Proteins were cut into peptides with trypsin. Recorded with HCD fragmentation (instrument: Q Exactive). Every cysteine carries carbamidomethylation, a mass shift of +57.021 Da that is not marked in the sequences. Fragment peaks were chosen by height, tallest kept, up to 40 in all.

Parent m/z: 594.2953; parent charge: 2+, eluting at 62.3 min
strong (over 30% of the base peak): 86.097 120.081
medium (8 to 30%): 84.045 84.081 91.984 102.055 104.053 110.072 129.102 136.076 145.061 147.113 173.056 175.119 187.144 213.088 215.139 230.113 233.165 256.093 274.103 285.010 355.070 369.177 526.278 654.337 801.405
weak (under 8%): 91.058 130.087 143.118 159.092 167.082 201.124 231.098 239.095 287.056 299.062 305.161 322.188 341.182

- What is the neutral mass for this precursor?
  1186.576 Da. Working: subtract the proton mass 1.00728 from the m/z, then multiply by 2.

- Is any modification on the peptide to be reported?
  Yes, it carries carbamylation on the N-terminus.

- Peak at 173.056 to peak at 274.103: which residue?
  Gap 101.047: threonine (T), residue mass 101.048.

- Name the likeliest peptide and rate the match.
  [Carbamyl]-ETLFQGFFR [0.85]

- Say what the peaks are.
  84.045 Imm-E-H2O; 86.097 Imm-L/I; 102.055 Imm-E; 120.081 Imm-F; 145.061 a1; 173.056 b1; 175.119 y1; 187.144 internal TL-CO; 215.139 internal TL; 256.093 b2-H2O; 274.103 b2; 305.161 y2-NH3; 322.188 y2; 369.177 b3-H2O; 526.278 y4; 654.337 y5; 801.405 y6

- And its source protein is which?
  ADP-ribose pyrophosphatase (ERJ77_13455, A0AAW4BFJ0), residues 22 to 30; the same sequence is also encoded elsewhere (other genes: 4).

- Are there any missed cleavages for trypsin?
  The peptide contains none.